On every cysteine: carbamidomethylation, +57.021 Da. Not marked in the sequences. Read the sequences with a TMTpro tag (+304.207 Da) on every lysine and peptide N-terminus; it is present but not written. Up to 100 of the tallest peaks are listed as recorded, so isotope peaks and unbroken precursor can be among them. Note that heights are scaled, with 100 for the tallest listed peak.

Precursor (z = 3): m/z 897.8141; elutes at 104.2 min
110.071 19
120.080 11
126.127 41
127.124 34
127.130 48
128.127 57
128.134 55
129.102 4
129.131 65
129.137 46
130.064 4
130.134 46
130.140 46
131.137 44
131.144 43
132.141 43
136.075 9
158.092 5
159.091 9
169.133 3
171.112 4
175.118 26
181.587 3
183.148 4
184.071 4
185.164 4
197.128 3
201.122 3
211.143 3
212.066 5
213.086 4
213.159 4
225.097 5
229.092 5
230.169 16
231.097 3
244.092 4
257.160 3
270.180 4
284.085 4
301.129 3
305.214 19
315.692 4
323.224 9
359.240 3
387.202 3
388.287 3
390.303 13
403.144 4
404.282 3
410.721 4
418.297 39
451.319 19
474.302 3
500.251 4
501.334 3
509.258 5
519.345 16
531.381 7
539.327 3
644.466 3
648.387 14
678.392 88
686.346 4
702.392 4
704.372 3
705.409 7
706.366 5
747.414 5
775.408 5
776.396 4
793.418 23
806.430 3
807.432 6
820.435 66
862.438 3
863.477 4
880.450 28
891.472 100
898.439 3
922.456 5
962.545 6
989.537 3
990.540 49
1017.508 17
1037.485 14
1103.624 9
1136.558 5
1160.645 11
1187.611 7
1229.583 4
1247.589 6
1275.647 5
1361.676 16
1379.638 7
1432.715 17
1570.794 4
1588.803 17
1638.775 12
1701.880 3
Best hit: ITEGDAVIGVASSGLHSN[Deamidated]GFSLVR
Estimated confidence: very high
Modified residues: deamidation on N18
Chemical formula: C111[13C]7H192N30[15N]2O39
Calculated monoisotopic mass: 2690.4200 Da
Precursor mass error: +0.2 ppm
Bonds covered: 18 of 23
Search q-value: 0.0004
Source protein: Trifunctional purine biosynthetic protein adenosine-3 (Gart, Q64737)
Organism: Mus musculus
Order taken from the database: G14-L15, G19-F20, S21-V23
Fragment assignments:
mz,ion
891.472,b6
678.392,y6
820.435,b5
129.131,reporter
128.127,reporter
128.134,reporter
990.540,b7
127.130,reporter
130.140,reporter
129.137,reporter
130.134,reporter
131.137,reporter
132.141,reporter
131.144,reporter
126.127,reporter
418.297,b1
127.124,reporter
880.450,y8
175.118,y1
793.418,y7
110.071,imm H
305.214,cleaved tag
1588.803,y16
1017.508,y9
1432.715,y14
519.345,b2
1361.676,y13
648.387,b3
390.303,a1
1160.645,b9
120.080,imm F
1103.624,b8
705.409,b4
1187.611,y11
962.545,a7
775.408,y7-H2O
509.258,y9²⁺
225.097,int. HS
158.092,y1-NH3
185.164,int. VI-CO
244.092,int. GDA
403.144,int. TEGD
500.251,y9-H2O²⁺
863.477,a6
213.159,int. VI
213.086,int. TE-H2O
776.396,y7-NH3
270.180,int. VIG
171.112,int. AV
1570.794,y16-H2O
257.160,y2-NH3
501.334,b2-H2O
474.302,y4
201.122,int. SL
1701.880,y17
231.097,int. TE
862.438,y8-H2O

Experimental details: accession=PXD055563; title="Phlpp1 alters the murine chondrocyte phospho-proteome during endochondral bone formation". Sample species: Mus musculus. Sample conditions: material: chondrocytes; extract: total protein (unenriched); fraction: 03. Protease: trypsin. Measured on Orbitrap Fusion Lumos.